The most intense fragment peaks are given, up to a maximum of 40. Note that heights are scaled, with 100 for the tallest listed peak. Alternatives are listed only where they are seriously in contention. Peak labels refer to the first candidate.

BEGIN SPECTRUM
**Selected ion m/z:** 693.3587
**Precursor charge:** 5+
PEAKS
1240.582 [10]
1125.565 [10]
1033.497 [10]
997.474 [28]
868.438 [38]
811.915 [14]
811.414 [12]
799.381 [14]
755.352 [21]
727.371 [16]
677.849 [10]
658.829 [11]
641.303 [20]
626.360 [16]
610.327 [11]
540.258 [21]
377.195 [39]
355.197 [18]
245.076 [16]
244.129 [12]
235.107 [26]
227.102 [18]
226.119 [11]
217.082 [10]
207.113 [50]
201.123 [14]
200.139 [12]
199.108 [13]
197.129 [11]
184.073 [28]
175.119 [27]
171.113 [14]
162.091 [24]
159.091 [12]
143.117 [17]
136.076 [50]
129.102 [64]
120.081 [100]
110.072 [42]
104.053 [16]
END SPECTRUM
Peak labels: 175.119: y1 +R, 377.195: y3 +AM, 540.258: y4 +Y, 641.303: y5 +T, 755.352: y6 +N, 868.438: y7 +L, 997.474: y8 +E, 1125.565: y9 +K, 1240.582: y10 +D, 799.381: y13++ +DEL, 235.107: b2 +FS, 1033.497: b9, 727.371: b13++, 811.414: b15-H2O++, 811.915: b15-NH3++, 207.113: a2, 143.117: internal AV-CO, 171.113: internal AV, 199.108: internal PE-CO, 201.123: internal SL, 217.082: internal DE-CO, 227.102: internal PE, 244.129: internal DK, 245.076: internal DE, 355.197: internal PEK, 104.053: imm(M), 110.072: imm(H), 120.081: imm(F), 136.076: imm(Y)
Peptide call: FSPEKVDVMIVHAVSLLDELDKELNTYAMR
Estimated probability: 0.90
Modified residues: none | Elemental formula: C154H248N38O48S2 | Error: -0.1 ppm | Explained intensity: 77% | Bonds covered: 13 of 29 | Protein: Nucleolar protein 58 (nop-58, Q8X066) | Precursor neutral mass: 3461.757 Da | Stretches of unproven order: F1-S2, P3-M9, I10-A13, V14-L17, D18-L20, A28-M29

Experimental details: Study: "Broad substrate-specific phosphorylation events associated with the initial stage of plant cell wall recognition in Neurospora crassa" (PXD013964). Material from Neurospora crassa was analysed. Experimental condition: strain: FGSC 2489; genotype: wild type; medium: Vogel's salts, pre-grown on 2% sucrose; treatment: glucomannodextrins; dose: 2 mM; time: 2 minute. Digestion: trypsin. Spectrometer: Q Exactive.